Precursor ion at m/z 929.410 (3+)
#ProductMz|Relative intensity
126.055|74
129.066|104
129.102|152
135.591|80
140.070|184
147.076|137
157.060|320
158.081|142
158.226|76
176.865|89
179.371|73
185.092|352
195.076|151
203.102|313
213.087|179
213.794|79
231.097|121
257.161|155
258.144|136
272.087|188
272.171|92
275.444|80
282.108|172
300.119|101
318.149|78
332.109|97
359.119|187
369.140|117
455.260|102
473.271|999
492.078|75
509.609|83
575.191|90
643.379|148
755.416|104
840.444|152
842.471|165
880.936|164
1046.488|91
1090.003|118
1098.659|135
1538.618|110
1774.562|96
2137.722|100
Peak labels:
473.27,y4
203.10,a2
213.09,b2-H2O
842.47,y8
880.94,y16²⁺
257.16,y2-H2O
129.10,y1-H2O
643.38,y6
258.14,y2-NH3
1098.66,y10
231.10,b2
1090.00,y20²⁺
455.26,y4-H2O
300.12,b3-H2O
332.11,internal-SED
1046.49,y19²⁺
Match: ETSSSDSSEDSSEDEDKKAQGLPTQK selected as M+1
ID confidence: good
Modified residues: none
Calculated mass: 2784.2057 Da
Matched intensity: 47%
Bonds covered: 8 of 25
Species: Mus musculus
Neutral mass: 2785.208 Da (M+1 peak)

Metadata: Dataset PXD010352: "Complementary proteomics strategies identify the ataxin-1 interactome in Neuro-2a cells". Taxon: Mus musculus. The protease used was trypsin. The measurements were made on Q Exactive.